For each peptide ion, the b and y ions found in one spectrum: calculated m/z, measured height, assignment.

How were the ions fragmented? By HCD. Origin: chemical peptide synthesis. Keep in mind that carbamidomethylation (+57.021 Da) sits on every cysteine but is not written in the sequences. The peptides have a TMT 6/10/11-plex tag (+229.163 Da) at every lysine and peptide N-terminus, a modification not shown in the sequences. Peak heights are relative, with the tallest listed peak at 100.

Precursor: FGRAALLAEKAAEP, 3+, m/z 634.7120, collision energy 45
116.071	100	y1
295.684	40	b3 2+
331.203	9	b4 2+
366.721	20	b5 2+
377.239	22	b1
423.263	30	b6 2+
434.260	12	b2
479.805	32	b7 2+
515.324	30	b8 2+
579.845	48	b9 2+
590.361	10	b3
661.398	6	b4
732.435	11	b5
744.445	18	y5
758.474	25	b10 2+
793.993	15	b11 2+
845.519	16	b6
873.488	12	y6
944.525	9	y7
958.604	14	b7
1029.641	11	b8
1057.609	5	y8
1158.683	36	b9

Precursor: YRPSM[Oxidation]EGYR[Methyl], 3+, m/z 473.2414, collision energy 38
189.135	100	y1
275.171	62	b2 2+
323.697	9	b3 2+
352.198	12	y2
367.213	9	b4 2+
393.234	38	b1
409.219	100	y3
435.195	3	y7 2+
533.763	7	b7 2+
538.262	69	y4
549.335	6	b2
615.295	12	b8 2+
685.297	4	y5
869.382	3	y7

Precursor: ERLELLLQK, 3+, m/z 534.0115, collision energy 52
258.161	40	b2 2+
314.703	5	b3 2+
359.213	25	b1
376.276	56	y1
379.224	100	b4 2+
435.766	17	b5 2+
492.308	12	b6 2+
504.334	43	y2
515.314	13	b2
548.850	3	b7 2+
617.418	20	y3
628.398	5	b3
757.441	35	b4
870.525	12	b5
983.609	5	b6
1096.693	2	b7

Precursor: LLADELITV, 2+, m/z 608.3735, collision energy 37
118.086	4	y1
219.134	41	y2
343.254	8	b1
456.338	10	b2
527.375	9	b3
642.402	32	b4
771.445	100	b5
884.529	64	b6
997.613	7	b7

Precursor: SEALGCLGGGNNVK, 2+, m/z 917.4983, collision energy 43
317.202	36	b1
376.276	52	y1
446.245	100	b2
475.344	18	y2
517.282	70	b3
589.387	7	y3
630.366	27	b4
687.387	21	b5
703.430	3	y4
760.451	4	y5
817.473	4	y6
847.418	19	b6
874.494	8	y7
960.502	4	b7
987.578	3	y8
1017.524	3	b8
1074.545	2	b9
1131.567	1	b10
1204.631	2	y10
1245.609	2	b11
1359.652	2	b12

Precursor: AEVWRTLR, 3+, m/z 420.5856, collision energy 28
175.119	45	y1
195.129	1	y3 2+
273.180	4	y4 2+
288.203	7	y2
301.207	10	b1
366.219	6	y5 2+
389.251	36	y3
415.753	100	y6 2+
430.250	95	b2
436.253	26	b5 2+
480.275	5	y7 2+
486.777	21	b6 2+
529.318	78	b3
543.319	36	b7 2+
715.398	9	b4

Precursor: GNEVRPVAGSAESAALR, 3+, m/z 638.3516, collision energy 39
175.119	74	y1
287.192	7	b1
288.203	4	y2
359.240	5	y3
393.227	56	b5 2+
401.235	15	b2
430.277	6	y4
491.288	3	b7 2+
517.309	32	y5
526.806	2	b8 2+
530.277	100	b3
555.317	5	b9 2+
564.804	5	y12 2+
598.833	17	b10 2+
629.346	26	b4
634.351	32	b11 2+
642.855	6	y13 2+
646.352	21	y6
692.389	79	y14 2+
698.873	45	b12 2+
717.389	10	y7
742.389	50	b13 2+
756.910	3	y15 2+
777.907	60	b14 2+
785.447	2	b5
804.421	11	y8
813.426	56	b15 2+
813.932	43	y16 2+
861.442	33	y9
869.968	28	b16 2+
932.480	41	y10
1031.548	6	y11
1128.601	66	y12
1267.696	3	b11

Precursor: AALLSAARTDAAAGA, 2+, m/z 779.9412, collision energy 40
147.076	13	y2
301.207	99	b1
372.244	100	b2
485.328	77	b3
492.314	7	b8 2+
598.413	56	b4
600.351	92	b10 2+
635.869	9	b11 2+
671.388	17	b12 2+
685.445	56	b5
706.907	14	b13 2+
735.417	7	b14 2+
756.482	40	b6
803.401	8	y9
827.519	37	b7
874.438	13	y10
961.470	26	y11
1074.554	23	y12
1187.638	19	y13
1199.695	7	b10
1258.675	28	y14

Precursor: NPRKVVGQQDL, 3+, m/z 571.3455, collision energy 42
132.102	60	y1
247.129	38	y2
299.187	11	b3 2+
344.213	100	b1
375.187	9	y3
477.816	9	b4 2+
576.885	24	b6 2+
605.395	51	b7 2+
669.424	67	b8 2+
684.912	18	y10 2+
733.454	18	b9 2+
790.967	24	b10 2+

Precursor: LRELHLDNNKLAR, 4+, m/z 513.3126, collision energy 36
175.119	100	y1
246.156	5	y2
250.181	7	b2 2+
314.703	12	b3 2+
331.213	2	b6 3+
343.254	2	b1
371.245	5	b4 2+
407.570	2	b8 3+
415.774	5	y5 2+
437.256	14	y9 3+
439.774	25	b5 2+
445.584	6	b9 3+
472.796	61	y6 2+
474.951	7	y10 3+
496.316	11	b6 2+
530.309	30	y7 2+
553.830	60	b7 2+
564.670	36	b10 3+
586.851	43	y8 2+
602.365	36	b11 3+
610.851	14	b8 2+
626.044	53	b12 3+
655.381	20	y9 2+
667.873	11	b9 2+
711.923	6	y10 2+
776.444	7	y11 2+

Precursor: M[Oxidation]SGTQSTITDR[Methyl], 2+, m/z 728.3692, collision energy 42
189.135	100	y1
304.162	5	y2
377.206	5	b1
405.209	5	y3
518.293	5	y4
521.259	2	b3
619.341	5	y5
622.307	2	b4
706.373	6	y6
750.365	2	b5
834.432	6	y7
837.397	2	b6
935.479	3	y8
938.445	3	b7
992.501	19	y9
1079.533	18	y10

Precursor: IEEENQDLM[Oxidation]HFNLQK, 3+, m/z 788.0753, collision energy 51
343.254	87	b1
376.276	60	y1
472.297	100	b2
504.334	33	y2
601.339	96	b3
617.418	16	y3
730.382	75	b4
731.461	10	y4
844.425	34	b5
878.530	10	y5
972.484	12	b6
1087.510	57	b7
1200.595	4	b8

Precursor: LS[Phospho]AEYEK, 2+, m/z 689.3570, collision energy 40
343.254	73	b1
376.276	100	y1
505.318	32	y2
510.253	4	b2
581.290	1	b3
668.382	37	y3
710.332	3	b4
797.424	14	y4
868.461	16	y5